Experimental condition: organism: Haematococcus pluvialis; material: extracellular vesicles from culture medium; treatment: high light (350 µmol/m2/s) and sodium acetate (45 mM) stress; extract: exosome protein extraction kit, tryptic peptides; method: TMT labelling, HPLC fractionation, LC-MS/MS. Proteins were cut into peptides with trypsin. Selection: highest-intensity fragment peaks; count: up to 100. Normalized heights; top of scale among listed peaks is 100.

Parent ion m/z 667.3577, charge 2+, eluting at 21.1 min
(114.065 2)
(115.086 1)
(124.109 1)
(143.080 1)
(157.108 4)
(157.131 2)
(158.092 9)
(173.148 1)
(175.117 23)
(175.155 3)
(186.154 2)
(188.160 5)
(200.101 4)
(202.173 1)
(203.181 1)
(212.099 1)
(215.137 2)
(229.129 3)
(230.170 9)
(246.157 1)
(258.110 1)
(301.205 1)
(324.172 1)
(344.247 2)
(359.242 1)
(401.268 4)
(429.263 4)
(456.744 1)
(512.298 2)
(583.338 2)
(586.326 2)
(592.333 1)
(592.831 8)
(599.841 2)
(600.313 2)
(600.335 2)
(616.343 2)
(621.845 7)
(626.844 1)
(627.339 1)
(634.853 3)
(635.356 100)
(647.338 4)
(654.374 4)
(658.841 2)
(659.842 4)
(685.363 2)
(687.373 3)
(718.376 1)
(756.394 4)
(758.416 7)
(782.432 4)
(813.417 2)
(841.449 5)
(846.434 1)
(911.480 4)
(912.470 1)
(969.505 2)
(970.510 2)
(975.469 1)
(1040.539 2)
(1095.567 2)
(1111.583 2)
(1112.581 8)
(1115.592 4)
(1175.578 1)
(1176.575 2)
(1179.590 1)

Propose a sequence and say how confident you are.
1) (tmt)-AQM(ox)AAQELAR (0.99)

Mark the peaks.
175.117 is y1 +R; 246.157 is y2 +A; 359.242 is y3 +L; 616.343 is y5 +QE; 687.373 is y6 +A; 758.416 is y7 +A; 301.205 is b1 +(tmt)-A; 429.263 is b2 +Q; 647.338 is b4 +M(ox)A; 718.376 is b5 +A; 846.434 is b6 +Q; 975.469 is b7 +E; 157.108 is y1-H2O; 158.092 is y1-NH3; 229.129 is y2-NH3; 841.449 is y8-CH4SO; 969.505 is y9-CH4SO; 583.338 is b4-CH4SO; 654.374 is b5-CH4SO; 782.432 is b6-CH4SO; 911.480 is b7-CH4SO; 401.268 is a2; 635.356 is precursor-CH4SO^2; 658.841 is precursor-NH3^2; 230.170 is cleaved tag; 970.510 is y9-CH4SO 13C

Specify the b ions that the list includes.
b1, b2, b4, b5, b6 and b7.

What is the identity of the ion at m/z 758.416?
The ion y7 accounts for m/z 758.416: the last 7 residues (AAQELAR), charge 1+.

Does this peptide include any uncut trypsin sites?
None present.

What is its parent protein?
Glucosidase II beta subunit N-terminal domain-containing protein (HaLaN_26976, A0A6A0A7H2, Haematococcus lacustris), residues 140 to 149.